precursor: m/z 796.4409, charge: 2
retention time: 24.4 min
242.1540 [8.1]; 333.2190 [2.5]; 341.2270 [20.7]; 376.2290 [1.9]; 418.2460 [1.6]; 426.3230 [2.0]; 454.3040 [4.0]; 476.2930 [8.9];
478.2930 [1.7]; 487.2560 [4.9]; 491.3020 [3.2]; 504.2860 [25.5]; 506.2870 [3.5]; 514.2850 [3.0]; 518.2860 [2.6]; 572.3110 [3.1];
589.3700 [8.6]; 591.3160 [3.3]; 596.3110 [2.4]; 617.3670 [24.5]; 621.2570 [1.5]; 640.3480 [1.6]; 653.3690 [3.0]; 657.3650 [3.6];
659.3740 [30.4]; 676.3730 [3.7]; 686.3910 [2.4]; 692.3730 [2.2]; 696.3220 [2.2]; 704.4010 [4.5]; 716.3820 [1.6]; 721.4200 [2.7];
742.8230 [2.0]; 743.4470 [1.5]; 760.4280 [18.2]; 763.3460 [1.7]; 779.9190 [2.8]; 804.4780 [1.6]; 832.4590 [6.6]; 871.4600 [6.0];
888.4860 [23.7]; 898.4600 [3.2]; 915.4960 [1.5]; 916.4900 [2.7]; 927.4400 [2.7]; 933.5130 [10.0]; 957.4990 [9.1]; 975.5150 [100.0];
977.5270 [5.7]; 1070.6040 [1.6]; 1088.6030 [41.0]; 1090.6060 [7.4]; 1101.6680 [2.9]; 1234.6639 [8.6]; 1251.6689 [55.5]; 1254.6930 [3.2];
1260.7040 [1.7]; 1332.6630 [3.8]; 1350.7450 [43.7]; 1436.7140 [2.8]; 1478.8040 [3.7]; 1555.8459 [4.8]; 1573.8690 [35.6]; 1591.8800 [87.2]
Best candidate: LQVYISQTPAGTSVK, very high, 99%
Mass error: +3.5 ppm
Neutral mass: 1590.867 Da
Peak assignments: [(975.5150, "y10"), (1591.8800, "prec"), (1251.6689, "y12"), (1350.7450, "y13"), (1088.6030, "y11"), (659.3740, "y7"), (504.2860, "b4"), (617.3670, "b5"), (888.4860, "y9"), (341.2270, "b3"), (760.4280, "y8"), (933.5130, "b8"), (957.4990, "y10-H2O"), (476.2930, "a4"), (1234.6639, "y12-NH3"), (242.1540, "b2"), (832.4590, "b7"), (871.4600, "y9-NH3"), (487.2560, "b4-NH3"), (704.4010, "b6"), (1478.8040, "y14"), (916.4900, "b8-NH3"), (333.2190, "y3"), (686.3910, "b6-H2O"), (376.2290, "internal-VYI"), (1070.6040, "y11-H2O"), (915.4960, "b8-H2O")]

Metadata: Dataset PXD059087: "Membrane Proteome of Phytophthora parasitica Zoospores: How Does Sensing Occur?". Sampled organism(s): Phytophthora nicotianae. Conditions of this sample: material: zoospore flagella membrane fraction; time: zoospore stage; medium: V8 liquid medium, then 2% water agar for 7 days, zoospores released in water; extract: membrane-enriched (Mem-PER), SDS-PAGE gel band in-gel tryptic digest. Digestion was done with trypsin. For these measurements the instrument was timsTOF Pro.